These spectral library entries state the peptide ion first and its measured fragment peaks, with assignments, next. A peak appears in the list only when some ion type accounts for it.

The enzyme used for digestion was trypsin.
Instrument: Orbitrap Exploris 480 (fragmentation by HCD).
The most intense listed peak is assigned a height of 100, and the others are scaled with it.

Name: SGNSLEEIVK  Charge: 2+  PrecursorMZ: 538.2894
117.067 32 a2
129.103 44 y1-H2O
130.087 16 y1-NH3
145.061 42 b2
147.113 47 y1
246.182 38 y2
259.104 26 b3
346.136 15 b4
359.267 14 y3
372.177 26 internal LEE
441.206 14 b5-H2O
457.255 15 y8-H2O++
457.751 17 y8-NH3++
459.211 14 internal SLEE
488.312 31 y4
529.778 14 precursor-NH3++
599.339 14 y5-H2O
617.353 100 y5
730.439 63 y6
817.469 100 y7
914.489 15 y8-NH3
931.518 33 y8
971.506 20 y9-NH3
Conf.: 99%

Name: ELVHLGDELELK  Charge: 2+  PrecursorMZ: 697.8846
102.056 13 a1
110.072 46 immonium H
129.103 43 y1-H2O
130.087 16 y1-NH3
147.114 43 y1
215.140 30 a2
223.158 9 internal HL-CO
237.135 9 internal VH
243.136 43 b2
251.152 11 internal HL
260.199 48 y2
371.233 9 y3-H2O
389.245 11 y3
451.269 13 a4
461.255 18 b4-H2O
479.263 35 b4
502.333 9 y4
527.285 100 y9++
564.355 13 a5
576.820 29 y10++
592.348 22 b5
631.372 21 y5
633.359 18 y11++
688.877 70 precursor-H2O++
764.397 12 b7
803.421 83 y7
875.430 10 b8-H2O
893.436 24 b8
916.506 72 y8
988.516 9 b9-H2O
1006.522 19 b9
1053.555 56 y9
1117.568 17 b10-H2O
1135.567 43 b10
1152.629 12 y10
1248.656 12 b11
Conf.: 99%

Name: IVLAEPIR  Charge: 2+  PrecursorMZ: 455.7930
157.134 3 internal LA-CO
175.120 5 y1
185.130 4 internal LA
185.166 54 a2
213.161 26 b2
314.172 1 internal LAE
326.246 3 b3
349.716 1 y6++
368.232 5 y3-NH3
385.258 15 y3
496.292 2 y4-H2O
514.301 13 y4
585.339 34 y5
681.399 1 y6-NH3
698.423 100 y6
797.492 13 y7
Conf.: 99%

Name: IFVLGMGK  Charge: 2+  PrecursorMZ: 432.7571
120.081 56 immonium F
129.103 9 y1-H2O
147.114 5 y1
186.125 6 y2-H2O
204.135 20 y2
233.166 67 a2
261.162 39 b2
270.183 13 internal VLG
335.177 15 y3
392.199 47 y4
505.284 52 y5
604.352 100 y6
751.421 53 y7
Conf.: 99%